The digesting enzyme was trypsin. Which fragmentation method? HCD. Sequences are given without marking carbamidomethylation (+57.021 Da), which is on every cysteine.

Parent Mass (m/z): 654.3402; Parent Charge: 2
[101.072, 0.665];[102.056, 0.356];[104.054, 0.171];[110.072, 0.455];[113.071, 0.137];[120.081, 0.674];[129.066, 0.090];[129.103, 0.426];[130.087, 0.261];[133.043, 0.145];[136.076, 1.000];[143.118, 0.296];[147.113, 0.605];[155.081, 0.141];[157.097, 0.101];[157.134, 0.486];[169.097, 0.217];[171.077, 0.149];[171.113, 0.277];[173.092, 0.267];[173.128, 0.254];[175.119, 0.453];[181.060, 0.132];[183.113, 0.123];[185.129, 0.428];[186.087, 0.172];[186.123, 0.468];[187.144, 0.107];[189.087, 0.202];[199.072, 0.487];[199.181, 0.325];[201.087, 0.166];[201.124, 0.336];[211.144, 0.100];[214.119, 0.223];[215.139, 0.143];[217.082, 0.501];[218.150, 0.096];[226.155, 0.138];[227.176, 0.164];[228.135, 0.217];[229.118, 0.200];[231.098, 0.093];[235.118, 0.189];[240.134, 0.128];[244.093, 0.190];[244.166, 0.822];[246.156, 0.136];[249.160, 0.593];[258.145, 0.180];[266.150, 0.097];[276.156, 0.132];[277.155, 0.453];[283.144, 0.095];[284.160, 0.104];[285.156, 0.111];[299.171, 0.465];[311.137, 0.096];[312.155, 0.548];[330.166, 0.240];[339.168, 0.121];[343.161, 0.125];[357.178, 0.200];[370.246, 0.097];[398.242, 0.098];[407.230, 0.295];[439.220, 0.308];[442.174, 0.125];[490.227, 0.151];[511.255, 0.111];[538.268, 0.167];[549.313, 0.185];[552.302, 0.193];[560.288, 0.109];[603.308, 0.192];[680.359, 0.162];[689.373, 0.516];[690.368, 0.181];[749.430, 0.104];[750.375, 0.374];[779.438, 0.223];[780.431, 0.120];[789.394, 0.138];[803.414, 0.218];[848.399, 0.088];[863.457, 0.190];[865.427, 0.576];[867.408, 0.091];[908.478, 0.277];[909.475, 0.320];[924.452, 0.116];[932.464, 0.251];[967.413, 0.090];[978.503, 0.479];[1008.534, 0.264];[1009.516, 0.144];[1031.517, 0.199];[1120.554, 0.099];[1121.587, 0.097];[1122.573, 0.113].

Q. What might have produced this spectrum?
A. ESIIGNGVMYPK
Estimated confidence: high
Other contenders: nothing close

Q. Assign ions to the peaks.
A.
ion	m/z
a1+	102.056
M immonium	104.054
y1-H2O+	129.103
y1-NH3+	130.087
Y immonium	136.076
y1+	147.113
a2+	189.087
b2-H2O+	199.072
b2+	217.082
y2-H2O+	226.155
y2+	244.166
int(IGN)	285.156
b3-H2O+	312.155
b3+	330.166
y6-NH3++	339.168
int(IIGN)	398.242
y3+	407.230
y4+	538.268
y8-NH3+	848.399
y8+	865.427
y9+	978.503

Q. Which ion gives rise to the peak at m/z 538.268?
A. Identity of m/z 538.268: y4+ - the last 4 residues (MYPK), charge 1+.